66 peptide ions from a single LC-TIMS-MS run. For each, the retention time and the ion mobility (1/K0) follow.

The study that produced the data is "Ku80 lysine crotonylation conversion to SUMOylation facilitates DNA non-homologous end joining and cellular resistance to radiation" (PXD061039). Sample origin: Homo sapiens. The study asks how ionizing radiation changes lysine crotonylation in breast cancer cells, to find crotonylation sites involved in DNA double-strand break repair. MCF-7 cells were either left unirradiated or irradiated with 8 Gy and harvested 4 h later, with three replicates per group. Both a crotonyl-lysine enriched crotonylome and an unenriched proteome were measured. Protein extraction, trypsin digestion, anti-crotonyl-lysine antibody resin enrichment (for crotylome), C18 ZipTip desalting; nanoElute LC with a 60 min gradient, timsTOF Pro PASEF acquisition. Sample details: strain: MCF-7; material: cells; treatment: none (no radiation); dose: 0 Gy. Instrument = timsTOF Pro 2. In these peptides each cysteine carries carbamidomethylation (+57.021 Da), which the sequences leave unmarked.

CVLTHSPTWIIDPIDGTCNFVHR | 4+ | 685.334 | 63.5 min | 0.951
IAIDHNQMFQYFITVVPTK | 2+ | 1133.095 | 75.4 min | 1.285
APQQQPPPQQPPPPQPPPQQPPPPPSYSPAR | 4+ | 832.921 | 29.9 min | 1.083
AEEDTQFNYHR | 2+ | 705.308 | 7.9 min | 0.991
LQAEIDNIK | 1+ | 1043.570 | 19.6 min | 0.881
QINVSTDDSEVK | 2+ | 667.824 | 12.7 min | 0.962
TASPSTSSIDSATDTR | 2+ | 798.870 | 11.7 min | 1.036
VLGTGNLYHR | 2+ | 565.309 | 11.7 min | 0.946
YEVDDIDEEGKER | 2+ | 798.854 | 13.7 min | 1.032
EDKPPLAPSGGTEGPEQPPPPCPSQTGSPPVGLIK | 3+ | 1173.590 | 44.7 min | 1.101
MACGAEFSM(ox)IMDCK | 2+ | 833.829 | 40.7 min | 1.072
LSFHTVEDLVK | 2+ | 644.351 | 44.3 min | 1.000
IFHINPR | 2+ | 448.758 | 11.1 min | 0.830
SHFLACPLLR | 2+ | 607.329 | 30.9 min | 0.955
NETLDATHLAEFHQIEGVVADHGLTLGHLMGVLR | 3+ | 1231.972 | 78.8 min | 1.184
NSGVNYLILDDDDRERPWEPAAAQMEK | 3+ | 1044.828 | 53.1 min | 1.114
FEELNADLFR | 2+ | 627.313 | 51.6 min | 0.947
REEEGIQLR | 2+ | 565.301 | 7.7 min | 0.891
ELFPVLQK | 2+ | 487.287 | 43.4 min | 0.835
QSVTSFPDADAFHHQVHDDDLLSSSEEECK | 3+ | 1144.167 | 42.0 min | 1.085
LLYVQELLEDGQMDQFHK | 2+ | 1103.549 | 71.5 min | 1.289
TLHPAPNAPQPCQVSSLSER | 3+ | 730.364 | 23.6 min | 0.903
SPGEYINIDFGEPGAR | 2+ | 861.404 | 51.7 min | 1.078
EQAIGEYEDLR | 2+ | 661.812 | 25.4 min | 0.982
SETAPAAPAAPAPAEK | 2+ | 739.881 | 12.0 min | 0.990
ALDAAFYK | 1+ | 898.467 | 23.7 min | 1.206
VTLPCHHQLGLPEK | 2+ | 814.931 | 19.6 min | 1.067
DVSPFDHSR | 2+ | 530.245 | 9.6 min | 0.873
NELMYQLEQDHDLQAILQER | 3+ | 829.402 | 70.0 min | 0.968
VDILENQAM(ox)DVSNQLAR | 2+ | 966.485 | 47.0 min | 1.152
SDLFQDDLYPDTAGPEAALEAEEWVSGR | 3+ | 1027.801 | 82.4 min | 1.075
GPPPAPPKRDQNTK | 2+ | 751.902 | 7.3 min | 1.068
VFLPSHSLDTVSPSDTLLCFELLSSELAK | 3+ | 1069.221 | 85.3 min | 1.108
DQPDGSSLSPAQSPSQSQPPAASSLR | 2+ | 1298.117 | 29.0 min | 1.289
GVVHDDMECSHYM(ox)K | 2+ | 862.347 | 6.4 min | 1.089
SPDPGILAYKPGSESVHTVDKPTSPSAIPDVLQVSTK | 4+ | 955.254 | 53.7 min | 1.091
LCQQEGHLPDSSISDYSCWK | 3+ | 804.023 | 38.4 min | 0.939
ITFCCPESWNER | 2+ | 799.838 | 39.0 min | 1.041
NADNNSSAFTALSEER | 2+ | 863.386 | 27.8 min | 1.072
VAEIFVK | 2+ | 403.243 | 22.0 min | 0.761
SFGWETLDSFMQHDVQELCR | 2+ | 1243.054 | 79.1 min | 1.302
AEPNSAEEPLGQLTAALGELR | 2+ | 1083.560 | 79.6 min | 1.206
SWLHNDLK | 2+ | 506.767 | 13.6 min | 0.874
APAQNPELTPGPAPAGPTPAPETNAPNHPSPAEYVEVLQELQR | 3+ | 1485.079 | 69.7 min | 1.193
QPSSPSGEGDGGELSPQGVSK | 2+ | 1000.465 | 15.0 min | 1.122
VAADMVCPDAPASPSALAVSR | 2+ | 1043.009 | 43.4 min | 1.244
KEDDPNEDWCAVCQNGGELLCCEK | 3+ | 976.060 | 44.5 min | 0.999
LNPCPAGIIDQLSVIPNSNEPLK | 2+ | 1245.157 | 77.0 min | 1.331
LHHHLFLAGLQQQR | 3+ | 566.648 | 15.1 min | 0.829
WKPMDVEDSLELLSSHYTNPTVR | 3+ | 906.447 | 70.6 min | 0.990
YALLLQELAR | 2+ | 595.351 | 60.2 min | 0.905
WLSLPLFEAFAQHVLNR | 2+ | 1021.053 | 87.5 min | 1.294
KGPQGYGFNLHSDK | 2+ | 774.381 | 9.7 min | 1.025
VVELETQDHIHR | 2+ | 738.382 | 8.9 min | 1.054
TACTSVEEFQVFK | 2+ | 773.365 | 44.1 min | 1.036
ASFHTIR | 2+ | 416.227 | 3.4 min | 0.798
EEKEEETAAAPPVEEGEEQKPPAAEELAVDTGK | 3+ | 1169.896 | 31.9 min | 1.104
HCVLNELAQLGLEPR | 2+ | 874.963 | 57.5 min | 1.127
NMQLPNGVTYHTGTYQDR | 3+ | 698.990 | 28.3 min | 0.889
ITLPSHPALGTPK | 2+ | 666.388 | 26.7 min | 1.008
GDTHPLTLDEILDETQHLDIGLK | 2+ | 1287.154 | 78.7 min | 1.328
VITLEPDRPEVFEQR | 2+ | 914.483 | 38.5 min | 1.153
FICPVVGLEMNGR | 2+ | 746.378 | 53.5 min | 1.031
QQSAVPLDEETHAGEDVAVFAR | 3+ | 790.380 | 43.9 min | 0.945
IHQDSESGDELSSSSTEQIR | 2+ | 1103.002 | 12.5 min | 1.192
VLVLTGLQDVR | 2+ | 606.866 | 48.6 min | 0.957